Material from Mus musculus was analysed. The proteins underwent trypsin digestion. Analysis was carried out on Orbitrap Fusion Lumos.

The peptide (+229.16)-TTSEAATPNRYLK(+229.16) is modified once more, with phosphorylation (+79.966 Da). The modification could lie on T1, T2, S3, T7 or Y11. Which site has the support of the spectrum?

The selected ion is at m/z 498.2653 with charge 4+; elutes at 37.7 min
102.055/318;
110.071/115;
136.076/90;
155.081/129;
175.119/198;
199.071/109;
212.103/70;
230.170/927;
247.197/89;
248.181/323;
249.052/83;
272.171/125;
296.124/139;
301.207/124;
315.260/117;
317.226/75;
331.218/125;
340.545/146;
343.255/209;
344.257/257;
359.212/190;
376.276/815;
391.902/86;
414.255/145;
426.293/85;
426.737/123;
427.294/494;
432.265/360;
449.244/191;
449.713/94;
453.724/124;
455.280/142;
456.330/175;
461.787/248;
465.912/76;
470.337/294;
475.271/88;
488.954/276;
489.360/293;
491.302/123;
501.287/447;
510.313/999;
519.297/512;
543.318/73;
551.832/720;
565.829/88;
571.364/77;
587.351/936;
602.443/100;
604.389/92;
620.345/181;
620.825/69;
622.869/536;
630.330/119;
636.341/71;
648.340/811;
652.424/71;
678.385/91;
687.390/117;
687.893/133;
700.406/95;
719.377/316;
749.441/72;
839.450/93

A fit to b3 at 519.297, b4 at 648.340 and b5 at 719.377 is obtained with T7 and not with S3. Ion evidence (y6^3 at 340.545, y5^2 at 461.787 and y6^2 at 510.313) fits T7, not Y11. The evidence from b2 at 432.265, b3 at 519.297 and b4 at 648.340 fits T7 and not T2. The modification is located at T7, i.e. (+229.16)-TTSEAAT(+79.97)PNRYLK(+229.16).

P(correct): 99%
Labelled peaks: {"102.055": "E immonium", "136.076": "Y immonium", "212.103": "int. PN", "230.170": "cleaved tag", "331.218": "b1", "340.545": "y6^3", "376.276": "y1", "414.255": "b2-H2O", "432.265": "b2", "461.787": "y5^2", "489.360": "y2", "491.302": "a3", "501.287": "b3-H2O", "510.313": "y6^2", "519.297": "b3", "551.832": "y7-H3PO4^2", "587.351": "y8-H3PO4^2", "620.345": "a4", "620.825": "b10-H3PO4^2", "622.869": "y9-H3PO4^2", "630.330": "b4-H2O", "636.341": "y8^2", "648.340": "b4", "652.424": "y3", "687.390": "y10-H3PO4^2", "687.893": "y10-H3PO4^2 M+1", "719.377": "b5"}